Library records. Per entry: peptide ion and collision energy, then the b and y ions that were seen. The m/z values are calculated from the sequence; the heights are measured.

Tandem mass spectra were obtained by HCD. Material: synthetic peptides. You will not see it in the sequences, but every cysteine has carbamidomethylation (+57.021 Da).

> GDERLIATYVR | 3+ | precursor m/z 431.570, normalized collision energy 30
173.056	11	b2
175.119	21	y1
229.603	4	b4++
269.653	7	y4++
274.187	26	y2
286.145	11	b5++
437.251	55	y3
458.199	37	b4
496.306	8	y8++
538.298	74	y4
560.827	31	y9++
571.283	61	b5
609.336	100	y5
684.367	28	b6
722.420	6	y6
755.405	15	b7

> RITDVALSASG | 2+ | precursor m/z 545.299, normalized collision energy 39
163.071	48	y2
234.108	4	y3
270.192	1	b2
293.171	2	b5++
321.140	1	y4
328.690	6	b6++
385.232	1	b7++
428.748	3	b8++
486.267	49	b4
585.336	56	b5
656.373	100	b6
769.457	26	b7
856.489	17	b8
927.526	7	b9

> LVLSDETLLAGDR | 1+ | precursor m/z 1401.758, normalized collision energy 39
175.119	100	y1
213.160	53	b2
290.146	7	y2
326.244	12	b3
347.167	16	y3
413.276	5	b4
418.204	22	y4
528.303	9	b5
531.289	16	y5
644.373	14	y6
657.345	5	b6
745.420	32	y7
758.393	11	b7
871.477	4	b8
874.463	71	y8
989.490	6	y9
1076.522	5	y10
1189.606	4	y11

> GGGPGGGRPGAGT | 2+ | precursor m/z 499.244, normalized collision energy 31
115.050	2	b2
120.066	3	y1
172.072	4	b3
177.087	3	y2
269.124	6	b4
326.146	6	b5
383.167	3	b6
402.198	10	y5
411.204	2	b11++
413.712	100	y10++
442.223	22	y11++
558.299	2	y6
596.290	7	b8
615.321	13	y7
672.342	23	y8
729.364	50	y9
750.364	2	b10
821.401	3	b11
826.417	6	y10
878.423	3	b12
883.438	2	y11

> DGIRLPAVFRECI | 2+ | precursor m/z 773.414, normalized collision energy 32
286.140	2	b3
292.133	2	y2
442.241	4	b4
555.325	2	b5
563.330	3	b10++
627.851	2	b11++
707.867	2	b12++
715.900	100	y12++
723.415	1	b7
724.345	1	y5
822.483	4	b8
969.552	2	b9
991.503	12	y8
1104.587	4	y9

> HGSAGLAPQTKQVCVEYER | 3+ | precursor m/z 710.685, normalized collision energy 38
175.119	34	y1
195.088	59	b2
282.120	13	b3
297.653	1	b7++
304.162	6	y2
346.180	1	b8++
353.157	10	b4
410.178	16	b5
467.225	28	y3
523.262	44	b6
588.810	5	b12++
594.299	100	b7
596.267	17	y4
605.798	2	y9++
656.322	2	y10++
695.336	19	y5
720.351	2	y11++
768.877	19	y12++
804.396	4	y13++
819.411	12	b9
855.367	54	y6
920.458	7	b10
954.435	57	y7
996.994	1	y18++
1048.553	1	b11
1082.494	63	y8
1210.589	19	y9
1311.636	18	y10
1439.695	5	y11
1536.748	11	y12

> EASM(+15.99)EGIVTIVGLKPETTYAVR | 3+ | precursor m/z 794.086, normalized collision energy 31
175.119	11	y1
201.087	9	b2
288.119	4	b3
345.224	1	y3
435.154	2	b4
468.743	6	y8++
508.288	2	y4
532.790	9	y9++
564.197	1	b5
589.332	2	y10++
609.336	3	y5
617.843	9	y11++
667.377	17	y12++
710.383	8	y6
723.919	8	y13++
774.443	29	y14++
823.977	46	y15++
839.426	3	y7
909.030	40	y17++
936.479	100	y8
973.552	30	y18++
1047.069	3	y19++
1064.573	21	y9
1090.585	3	y20++
1177.658	7	y10
1234.679	34	y11
1333.747	20	y12
1547.879	6	y14
1646.948	1	y15

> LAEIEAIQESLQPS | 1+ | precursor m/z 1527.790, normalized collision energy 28
203.103	1	y2
314.171	18	b3
331.161	1	y3
427.255	14	b4
556.298	20	b5
627.335	100	b6
740.419	61	b7
788.378	4	y7
868.477	25	b8
997.520	38	b9
1084.552	21	b10
1197.636	6	b11
1325.695	8	b12

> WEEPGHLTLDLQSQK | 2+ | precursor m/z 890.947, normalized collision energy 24
147.113	10	y1
316.129	17	b2
362.203	9	y3
445.172	17	b3
603.346	22	y5
668.865	100	y12++
733.386	33	y13++
736.305	8	b6
797.907	6	y14++
849.389	9	b7
932.505	14	y8
950.437	6	b8
1045.589	10	y9
1178.548	12	b10
1182.648	6	y10
1291.632	9	b11
1336.722	33	y12